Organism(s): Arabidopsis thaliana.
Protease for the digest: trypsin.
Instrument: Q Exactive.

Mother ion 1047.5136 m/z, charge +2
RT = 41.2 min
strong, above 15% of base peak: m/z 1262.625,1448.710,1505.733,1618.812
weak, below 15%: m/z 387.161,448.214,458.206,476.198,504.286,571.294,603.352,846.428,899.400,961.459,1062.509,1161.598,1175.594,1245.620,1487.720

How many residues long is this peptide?
19 residues in total.

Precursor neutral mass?
M = (m/z − 1.00728) × 2 = 2093.013 Da.

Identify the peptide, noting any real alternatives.
EFAGAIGWSLTDNEVSELR
How sure: 99%

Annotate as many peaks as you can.
ion	m/z
b4-H2O	387.161
b5-H2O	458.206
y4	504.286
b6-H2O	571.294
y5	603.352
y7	846.428
y8	961.459
y9	1062.509
y10	1175.594
y11-NH3	1245.620
y11	1262.625
y12	1448.710
y13-H2O	1487.720
y13	1505.733
y14	1618.812

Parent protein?
Uncharacterized oxidoreductase At1g06690, chloroplastic (At1g06690, Q94A68), residues 342 to 360; number of other genes with the same peptide: 2.

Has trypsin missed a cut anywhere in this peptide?
No, none.

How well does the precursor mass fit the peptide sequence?
The m/z should be 1047.5106 in theory, so the error is +2.9 ppm.

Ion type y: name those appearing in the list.
y4, y5, y7, y8, y9, y10, y11, y12, y13 and y14.